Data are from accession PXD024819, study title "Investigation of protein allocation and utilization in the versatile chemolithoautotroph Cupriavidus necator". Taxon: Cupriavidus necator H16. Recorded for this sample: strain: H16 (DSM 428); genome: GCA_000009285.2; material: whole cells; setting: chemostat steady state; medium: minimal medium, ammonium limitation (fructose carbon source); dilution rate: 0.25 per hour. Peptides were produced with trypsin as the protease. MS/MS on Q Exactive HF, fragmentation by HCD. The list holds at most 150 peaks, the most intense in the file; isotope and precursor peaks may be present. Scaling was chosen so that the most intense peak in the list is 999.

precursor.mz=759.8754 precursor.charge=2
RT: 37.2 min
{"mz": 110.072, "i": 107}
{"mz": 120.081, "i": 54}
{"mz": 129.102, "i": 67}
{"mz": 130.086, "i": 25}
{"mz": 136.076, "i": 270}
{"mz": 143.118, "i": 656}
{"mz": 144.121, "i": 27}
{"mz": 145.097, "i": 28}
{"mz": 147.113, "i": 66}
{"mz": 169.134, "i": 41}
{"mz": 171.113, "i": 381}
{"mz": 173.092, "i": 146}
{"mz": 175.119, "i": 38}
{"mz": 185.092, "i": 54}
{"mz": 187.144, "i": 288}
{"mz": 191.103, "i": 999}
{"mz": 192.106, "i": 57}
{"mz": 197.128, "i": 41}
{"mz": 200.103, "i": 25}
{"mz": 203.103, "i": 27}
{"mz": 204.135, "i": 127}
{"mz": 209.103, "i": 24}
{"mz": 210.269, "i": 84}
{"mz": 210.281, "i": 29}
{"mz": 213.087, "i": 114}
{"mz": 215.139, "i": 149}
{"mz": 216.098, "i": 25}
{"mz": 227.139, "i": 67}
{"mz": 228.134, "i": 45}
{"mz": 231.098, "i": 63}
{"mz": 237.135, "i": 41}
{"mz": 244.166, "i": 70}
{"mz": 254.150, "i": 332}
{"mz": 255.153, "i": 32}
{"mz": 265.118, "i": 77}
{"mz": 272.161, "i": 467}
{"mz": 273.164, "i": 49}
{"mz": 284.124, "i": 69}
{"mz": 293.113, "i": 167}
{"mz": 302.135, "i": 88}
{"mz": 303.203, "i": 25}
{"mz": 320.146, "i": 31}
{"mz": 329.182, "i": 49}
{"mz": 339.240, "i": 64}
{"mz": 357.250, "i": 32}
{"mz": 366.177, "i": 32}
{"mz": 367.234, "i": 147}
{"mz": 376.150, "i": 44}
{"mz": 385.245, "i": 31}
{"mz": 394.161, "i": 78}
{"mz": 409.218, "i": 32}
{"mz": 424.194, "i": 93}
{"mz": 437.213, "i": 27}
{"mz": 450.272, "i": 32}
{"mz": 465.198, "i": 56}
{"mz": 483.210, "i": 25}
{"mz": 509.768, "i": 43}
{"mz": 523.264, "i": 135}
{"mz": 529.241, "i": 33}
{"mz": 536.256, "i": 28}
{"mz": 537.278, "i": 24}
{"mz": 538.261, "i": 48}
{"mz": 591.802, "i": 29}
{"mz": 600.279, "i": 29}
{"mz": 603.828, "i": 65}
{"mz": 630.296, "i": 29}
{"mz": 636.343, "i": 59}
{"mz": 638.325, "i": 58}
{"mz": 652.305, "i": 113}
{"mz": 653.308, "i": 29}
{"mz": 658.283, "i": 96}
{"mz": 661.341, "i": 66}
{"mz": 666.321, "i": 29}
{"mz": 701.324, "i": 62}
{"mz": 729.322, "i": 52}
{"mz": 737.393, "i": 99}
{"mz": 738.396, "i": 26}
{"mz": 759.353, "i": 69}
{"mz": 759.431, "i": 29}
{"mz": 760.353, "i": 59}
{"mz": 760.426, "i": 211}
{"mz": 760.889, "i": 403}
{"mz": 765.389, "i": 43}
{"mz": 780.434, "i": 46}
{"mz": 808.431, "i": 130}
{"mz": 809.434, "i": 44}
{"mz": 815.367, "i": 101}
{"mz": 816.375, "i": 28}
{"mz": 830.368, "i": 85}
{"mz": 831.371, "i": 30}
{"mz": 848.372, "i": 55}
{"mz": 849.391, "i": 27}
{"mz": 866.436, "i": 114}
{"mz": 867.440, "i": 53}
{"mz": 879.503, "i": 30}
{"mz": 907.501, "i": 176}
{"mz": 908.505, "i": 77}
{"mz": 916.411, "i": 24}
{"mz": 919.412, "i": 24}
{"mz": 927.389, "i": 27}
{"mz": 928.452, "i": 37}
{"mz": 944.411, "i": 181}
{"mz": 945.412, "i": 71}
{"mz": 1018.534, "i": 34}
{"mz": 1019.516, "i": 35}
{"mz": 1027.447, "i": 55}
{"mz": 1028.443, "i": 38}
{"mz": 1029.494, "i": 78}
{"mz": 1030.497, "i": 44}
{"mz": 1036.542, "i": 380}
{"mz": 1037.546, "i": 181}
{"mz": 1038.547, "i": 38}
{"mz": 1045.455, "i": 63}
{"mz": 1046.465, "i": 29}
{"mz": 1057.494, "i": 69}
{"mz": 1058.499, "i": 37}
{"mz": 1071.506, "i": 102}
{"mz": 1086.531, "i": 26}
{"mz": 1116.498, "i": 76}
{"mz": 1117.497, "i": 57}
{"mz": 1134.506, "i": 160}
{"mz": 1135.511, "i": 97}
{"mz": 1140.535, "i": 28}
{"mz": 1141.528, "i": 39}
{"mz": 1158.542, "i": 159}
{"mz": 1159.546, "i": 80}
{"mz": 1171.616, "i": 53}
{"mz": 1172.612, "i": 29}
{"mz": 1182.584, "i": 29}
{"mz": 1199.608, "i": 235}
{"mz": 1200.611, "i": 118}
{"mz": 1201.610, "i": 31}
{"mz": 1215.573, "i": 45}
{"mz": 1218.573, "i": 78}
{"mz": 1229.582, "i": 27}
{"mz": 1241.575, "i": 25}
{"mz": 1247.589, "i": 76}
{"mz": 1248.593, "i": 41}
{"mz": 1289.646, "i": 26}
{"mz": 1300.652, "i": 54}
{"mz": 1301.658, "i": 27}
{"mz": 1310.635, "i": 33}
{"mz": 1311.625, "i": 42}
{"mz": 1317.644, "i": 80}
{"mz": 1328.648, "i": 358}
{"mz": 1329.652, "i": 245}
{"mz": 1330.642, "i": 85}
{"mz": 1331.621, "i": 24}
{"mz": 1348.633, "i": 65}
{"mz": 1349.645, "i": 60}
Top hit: GITINTAHVEYETA
Match probability: 0.99
Alternatives: none found
Molecular formula: C66H103N17O24
Measured neutral mass: 1517.736 Da
Peptide ends: one end was not made by the enzyme
Fragment annotation:
- 110.072: immonium H
- 136.076: immonium Y
- 143.118: a2
- 144.121: a2 M+1
- 171.113: b2
- 173.092: y2-H2O
- 187.144: int(IT-CO)
- 191.103: y2
- 192.106: y2 M+1
- 197.128: int(IT-H2O)
- 203.103: int(ET-CO)
- 209.103: int(AH)
- 213.087: int(ET-H2O)
- 215.139: int(IT)
- 216.098: int(NT)
- 228.134: int(IN)
- 231.098: int(ET)
- 237.135: int(HV)
- 244.166: a3
- 254.150: b3-H2O
- 255.153: b3-H2O M+1
- 265.118: int(EY-CO)
- 272.161: b3
- 273.164: b3 M+1
- 293.113: int(EY)
- 302.135: y3-H2O
- 320.146: y3
- 329.182: int(TIN)
- 357.250: a4
- 366.177: int(HVE)
- 367.234: b4-H2O
- 376.150: int(YET-H2O)
- 385.245: b4
- 394.161: int(YET)
- 409.218: int(TAHV)
- 424.194: int(NTAH)
- 437.213: int(AHVE)
- 465.198: y4-H2O
- 483.210: y4
- 509.768: b10-H2O++
- 529.241: int(HVEY)
- 780.434: a8
- 808.431: b8
- 809.434: b8 M+1
- 830.368: y7-H2O
- 831.371: y7-H2O M+1
- 848.372: y7
- 879.503: a9
- 907.501: b9
- 908.505: b9 M+1
- 919.412: y8
- 1018.534: b10-H2O
- 1019.516: b10-NH3
- 1036.542: b10
- 1037.546: b10 M+1
- 1038.547: b10 M+2
- 1116.498: y10-H2O
- 1117.497: y10-H2O M+1
- 1134.506: y10
- 1135.511: y10 M+1
- 1171.616: a11
- 1172.612: a11 M+1
- 1182.584: b11-NH3
- 1199.608: b11
- 1200.611: b11 M+1
- 1201.610: b11 M+2
- 1229.582: y11-H2O
- 1247.589: y11
- 1248.593: y11 M+1
- 1300.652: a12
- 1301.658: a12 M+1
- 1310.635: b12-H2O
- 1311.625: b12-NH3
- 1328.648: b12
- 1329.652: b12 M+1
- 1331.621: y12-NH3
- 1348.633: y12
- 1349.645: y12 M+1